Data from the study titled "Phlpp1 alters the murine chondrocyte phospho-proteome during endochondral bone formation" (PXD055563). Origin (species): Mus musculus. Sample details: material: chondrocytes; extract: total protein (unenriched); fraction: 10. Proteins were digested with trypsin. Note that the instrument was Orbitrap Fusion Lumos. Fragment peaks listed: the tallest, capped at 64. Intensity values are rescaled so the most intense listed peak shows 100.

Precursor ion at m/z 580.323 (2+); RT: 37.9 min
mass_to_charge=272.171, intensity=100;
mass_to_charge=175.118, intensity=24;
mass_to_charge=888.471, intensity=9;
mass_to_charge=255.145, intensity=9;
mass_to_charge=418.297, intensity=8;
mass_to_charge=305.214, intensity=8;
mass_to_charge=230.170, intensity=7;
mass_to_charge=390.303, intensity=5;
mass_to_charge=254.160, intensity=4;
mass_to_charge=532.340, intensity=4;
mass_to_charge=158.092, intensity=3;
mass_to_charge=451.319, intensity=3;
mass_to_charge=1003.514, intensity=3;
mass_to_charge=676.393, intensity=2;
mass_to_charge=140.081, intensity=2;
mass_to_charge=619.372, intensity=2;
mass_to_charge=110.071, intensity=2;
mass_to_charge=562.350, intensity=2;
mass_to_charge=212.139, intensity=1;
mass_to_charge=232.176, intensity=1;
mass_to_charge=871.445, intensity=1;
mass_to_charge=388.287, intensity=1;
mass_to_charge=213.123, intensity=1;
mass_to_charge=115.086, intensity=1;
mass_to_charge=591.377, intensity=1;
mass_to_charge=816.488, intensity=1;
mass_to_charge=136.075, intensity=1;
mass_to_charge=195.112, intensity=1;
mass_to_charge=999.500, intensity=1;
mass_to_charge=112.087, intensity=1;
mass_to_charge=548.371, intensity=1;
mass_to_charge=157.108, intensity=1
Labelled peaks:
mz,ion
175.118,y1
272.171,y2
418.297,b1
532.340,b2
619.372,b3
676.393,b4
888.471,b6
157.108,y1-H2O
158.092,y1-NH3
254.160,y2-H2O
255.145,y2-NH3
871.445,b6-NH3
390.303,a1
591.377,a3
112.087,Imm-R-NH3
305.214,whole tag
Putative peptide: (tmtpro)-INSGPDPR
Confidence: confident
Runners-up: none found
Modified residues: a TMTpro tag on the N-terminus
Molecular formula: C43[13C]7H83N13[15N]2O16
Theoretical neutral mass: 1158.6318 Da
Explained intensity: 85%
Bond coverage: 6 of 7
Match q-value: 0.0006
Source protein: MKIAA3013 protein (Scaf11, Q6ZPE9)
Species: Mus musculus
Neutral mass: 1158.631 Da